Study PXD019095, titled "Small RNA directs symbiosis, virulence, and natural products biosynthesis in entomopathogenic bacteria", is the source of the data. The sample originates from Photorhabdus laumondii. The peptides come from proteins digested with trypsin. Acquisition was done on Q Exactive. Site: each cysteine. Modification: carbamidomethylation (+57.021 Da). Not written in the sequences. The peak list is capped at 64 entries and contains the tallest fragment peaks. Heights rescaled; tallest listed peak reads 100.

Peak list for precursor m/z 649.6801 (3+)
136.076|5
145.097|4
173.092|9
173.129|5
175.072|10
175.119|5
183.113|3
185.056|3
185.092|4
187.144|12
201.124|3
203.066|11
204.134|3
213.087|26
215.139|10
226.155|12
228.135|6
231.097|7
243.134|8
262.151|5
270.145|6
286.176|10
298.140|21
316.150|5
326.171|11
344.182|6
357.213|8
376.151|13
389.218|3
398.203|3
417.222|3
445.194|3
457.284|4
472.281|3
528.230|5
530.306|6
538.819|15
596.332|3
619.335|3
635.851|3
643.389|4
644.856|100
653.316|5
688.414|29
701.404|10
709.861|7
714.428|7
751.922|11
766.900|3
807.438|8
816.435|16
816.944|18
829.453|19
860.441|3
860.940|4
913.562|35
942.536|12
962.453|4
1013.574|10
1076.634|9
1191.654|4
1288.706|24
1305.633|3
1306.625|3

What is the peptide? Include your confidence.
{"DSIETIPDYPKPGVLFR": "99%"}

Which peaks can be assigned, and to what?
- 644.856: y11++
- 913.562: y8
- 688.414: y6
- 213.087: int(PD)
- 1288.706: y11
- 298.140: b3-H2O
- 538.819: y9++
- 376.151: int(PDY)
- 226.155: int(PK)
- 187.144: int(TI-CO)
- 751.922: y13++
- 203.066: b2
- 326.171: int(IPD)
- 701.404: y12++
- 175.072: a2
- 215.139: int(TI)
- 1076.634: y9
- 243.134: int(IE)
- 807.438: y14-H2O++
- 231.097: int(ET)
- 530.306: y9-NH3++
- 344.182: int(IET)
- 173.129: int(SI-CO)
- 316.150: b3
- 528.230: b5-H2O
- 175.119: y1
- 136.076: Y immonium
- 1191.654: y10
- 457.284: y8++
- 185.092: int(PD-CO)
- 635.851: y11-H2O++
- 183.113: int(SI-H2O)
- 201.124: int(SI)
- 596.332: y10++
- 445.194: b4
- 185.056: b2-H2O
- 389.218: int(YPK)
Likely co-fragmented peptide: TALAIDAIINQR, charge 2, m/z 649.88; its peaks: b2 173.092, b3 286.176, b4 357.213, y3 417.222, y5 643.389, y6 714.428, y7 829.453, y8 942.536, y9 1013.574